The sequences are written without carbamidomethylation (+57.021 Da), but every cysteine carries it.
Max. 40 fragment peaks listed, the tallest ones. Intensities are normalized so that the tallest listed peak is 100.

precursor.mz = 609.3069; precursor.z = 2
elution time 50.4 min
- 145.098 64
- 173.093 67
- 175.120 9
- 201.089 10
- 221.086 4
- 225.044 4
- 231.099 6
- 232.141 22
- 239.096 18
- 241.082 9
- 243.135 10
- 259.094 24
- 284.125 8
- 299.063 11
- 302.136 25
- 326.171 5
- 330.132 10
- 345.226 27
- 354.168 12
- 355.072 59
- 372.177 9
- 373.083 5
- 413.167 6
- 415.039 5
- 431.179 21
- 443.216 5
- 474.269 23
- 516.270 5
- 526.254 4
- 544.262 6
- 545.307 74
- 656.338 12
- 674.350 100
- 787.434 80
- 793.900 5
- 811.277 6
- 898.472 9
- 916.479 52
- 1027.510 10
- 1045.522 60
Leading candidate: TAEELEAEIGR, 99%
PTMs: none; Mass error: +4.7 ppm; Cleavages seen: 9 of 10; Protein: Heat shock 70 kDa protein 13 (HSPA13, P48723); Taxon: Homo sapiens; Precursor neutral mass: 1216.599 Da; Residues whose order the peaks leave open: T1-A2
Fragment assignments: 175.120 y1 +R, 232.141 y2 +G, 345.226 y3 +I, 474.269 y4 +E, 545.307 y5 +A, 674.350 y6 +E, 787.434 y7 +L, 916.479 y8 +E, 1045.522 y9 +E, 173.093 b2 +TA, 302.136 b3 +E, 431.179 b4 +E, 544.262 b5 +L, 656.338 y6-H2O, 898.472 y8-H2O, 1027.510 y9-H2O, 284.125 b3-H2O, 413.167 b4-H2O, 526.254 b5-H2O, 145.098 a2, 516.270 a5, 201.089 int AE, 231.099 int EE-CO, 241.082 int EE-H2O, 243.135 int EL, 259.094 int EE, 330.132 int AEE, 354.168 int EEL-H2O, 372.177 int EEL, 443.216 int AEEL

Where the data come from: Biological source: Homo sapiens. Tandem mass spectra were obtained by HCD.